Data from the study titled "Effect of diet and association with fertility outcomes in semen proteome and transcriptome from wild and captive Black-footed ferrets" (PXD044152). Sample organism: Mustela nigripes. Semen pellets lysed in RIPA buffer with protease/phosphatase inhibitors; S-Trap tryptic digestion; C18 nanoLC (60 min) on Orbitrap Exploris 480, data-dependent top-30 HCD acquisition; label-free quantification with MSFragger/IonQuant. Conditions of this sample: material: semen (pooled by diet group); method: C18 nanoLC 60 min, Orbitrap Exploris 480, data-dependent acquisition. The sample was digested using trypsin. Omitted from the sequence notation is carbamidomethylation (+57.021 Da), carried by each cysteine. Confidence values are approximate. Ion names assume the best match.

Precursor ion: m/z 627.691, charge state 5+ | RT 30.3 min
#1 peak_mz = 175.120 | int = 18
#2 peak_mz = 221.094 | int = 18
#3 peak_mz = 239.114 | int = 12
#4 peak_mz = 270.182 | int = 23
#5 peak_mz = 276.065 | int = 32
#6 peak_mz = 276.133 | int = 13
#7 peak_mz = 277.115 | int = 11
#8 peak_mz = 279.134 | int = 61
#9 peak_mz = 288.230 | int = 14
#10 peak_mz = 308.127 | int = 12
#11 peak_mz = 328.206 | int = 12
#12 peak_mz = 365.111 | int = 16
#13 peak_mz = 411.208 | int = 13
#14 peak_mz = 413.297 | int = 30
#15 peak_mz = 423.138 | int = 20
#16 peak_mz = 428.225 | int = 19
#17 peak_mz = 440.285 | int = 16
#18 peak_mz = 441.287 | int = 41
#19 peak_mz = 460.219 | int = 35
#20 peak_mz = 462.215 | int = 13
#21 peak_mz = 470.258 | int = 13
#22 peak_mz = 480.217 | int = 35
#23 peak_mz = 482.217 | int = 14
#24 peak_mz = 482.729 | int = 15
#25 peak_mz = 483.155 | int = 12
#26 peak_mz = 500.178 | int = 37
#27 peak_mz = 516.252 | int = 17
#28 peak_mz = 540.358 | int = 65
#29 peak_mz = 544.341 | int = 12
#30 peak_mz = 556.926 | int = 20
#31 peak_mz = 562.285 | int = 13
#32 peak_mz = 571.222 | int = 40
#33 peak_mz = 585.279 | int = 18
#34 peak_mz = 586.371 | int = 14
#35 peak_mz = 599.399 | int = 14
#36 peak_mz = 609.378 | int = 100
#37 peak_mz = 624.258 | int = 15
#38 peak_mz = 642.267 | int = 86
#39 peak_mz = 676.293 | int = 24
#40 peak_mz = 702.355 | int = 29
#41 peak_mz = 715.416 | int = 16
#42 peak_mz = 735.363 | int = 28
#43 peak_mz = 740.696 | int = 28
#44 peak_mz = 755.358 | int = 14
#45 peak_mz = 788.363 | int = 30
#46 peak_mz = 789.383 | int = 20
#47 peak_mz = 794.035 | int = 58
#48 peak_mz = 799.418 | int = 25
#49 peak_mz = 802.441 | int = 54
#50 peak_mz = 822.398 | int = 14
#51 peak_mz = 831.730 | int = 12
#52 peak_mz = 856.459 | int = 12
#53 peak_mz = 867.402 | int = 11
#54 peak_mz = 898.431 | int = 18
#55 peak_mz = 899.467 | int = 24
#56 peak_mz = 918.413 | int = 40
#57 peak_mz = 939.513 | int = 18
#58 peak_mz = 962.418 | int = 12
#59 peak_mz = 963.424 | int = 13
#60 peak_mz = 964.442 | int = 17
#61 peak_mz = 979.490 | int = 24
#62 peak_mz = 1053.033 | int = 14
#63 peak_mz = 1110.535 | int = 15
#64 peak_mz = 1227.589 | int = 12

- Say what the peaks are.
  {"175.120": "y1", "586.371": "y5", "715.416": "y6", "802.441": "y7", "939.513": "y8", "470.258": "y8 2+", "1227.589": "y10", "735.363": "y12 2+", "799.418": "y13 2+", "899.467": "y15 2+", "979.490": "y16 2+", "1053.033": "y17 2+", "702.355": "y17 3+", "1110.535": "y18 2+", "740.696": "y18 3+", "794.035": "y19 3+", "831.730": "y20 3+", "239.114": "b2", "571.222": "b5", "642.267": "b6", "755.358": "b7", "277.115": "b5-H2O 2+", "624.258": "b6-H2O", "423.138": "internal CDF"}

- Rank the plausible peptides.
  HTATCALCDFCSLKLEQCHSEAVLQR
Chance of being right: 0.99

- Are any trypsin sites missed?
  1, namely after K14.

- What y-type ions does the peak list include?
  y1, y5, y6, y7, y8, y10, y12, y13, y15, y16, y17, y18, y19 and y20.

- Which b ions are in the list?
  b2, b5, b6 and b7.

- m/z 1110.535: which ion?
  The ion at m/z 1110.535 is y18 2+, corresponding to the last 18 residues (DFCSLKLEQCHSEAVLQR), charge 2+.